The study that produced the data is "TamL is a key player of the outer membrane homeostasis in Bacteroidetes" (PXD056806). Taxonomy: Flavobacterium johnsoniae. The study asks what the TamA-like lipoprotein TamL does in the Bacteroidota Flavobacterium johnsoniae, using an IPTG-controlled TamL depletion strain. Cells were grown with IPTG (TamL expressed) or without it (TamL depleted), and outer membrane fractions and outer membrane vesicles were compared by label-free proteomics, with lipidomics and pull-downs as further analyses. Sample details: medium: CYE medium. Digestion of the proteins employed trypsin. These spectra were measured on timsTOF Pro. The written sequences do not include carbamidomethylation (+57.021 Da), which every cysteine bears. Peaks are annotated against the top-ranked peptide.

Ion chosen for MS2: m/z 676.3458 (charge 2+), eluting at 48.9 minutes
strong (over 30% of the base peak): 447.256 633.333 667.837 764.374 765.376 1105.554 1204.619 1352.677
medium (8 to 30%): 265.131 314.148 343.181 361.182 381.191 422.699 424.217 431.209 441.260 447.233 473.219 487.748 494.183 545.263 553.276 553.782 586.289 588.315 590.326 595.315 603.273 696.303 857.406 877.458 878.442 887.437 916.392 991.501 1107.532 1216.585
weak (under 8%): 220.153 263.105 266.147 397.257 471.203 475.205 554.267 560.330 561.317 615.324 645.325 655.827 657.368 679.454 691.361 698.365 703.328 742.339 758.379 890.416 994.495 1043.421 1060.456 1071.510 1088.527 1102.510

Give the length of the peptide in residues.
A total of 11 residues.

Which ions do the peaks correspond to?
447.26  y4
633.33  y5
764.37  y6
877.46  y7
991.50  y8
1105.55  y9
553.28  y9++
1204.62  y10
361.18  b3
588.32  b5
615.32  y5-H2O
1088.53  y9-NH3
1060.46  b9-NH3
667.84  prec-NH3++
431.21  internal-LMW
473.22  internal-NNLM
553.78  y9++ 13C

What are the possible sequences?
1) FVNNLMWDGKK (near certain)

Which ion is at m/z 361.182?
At m/z 361.182 the ion is b3, which denotes the first 3 residues (FVN), charge 1+.

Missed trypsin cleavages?
Missed cleavage count: 1; located after K10.

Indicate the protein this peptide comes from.
Small ribosomal subunit protein uS7 (rpsG, A5FMY4), residues 25 to 35.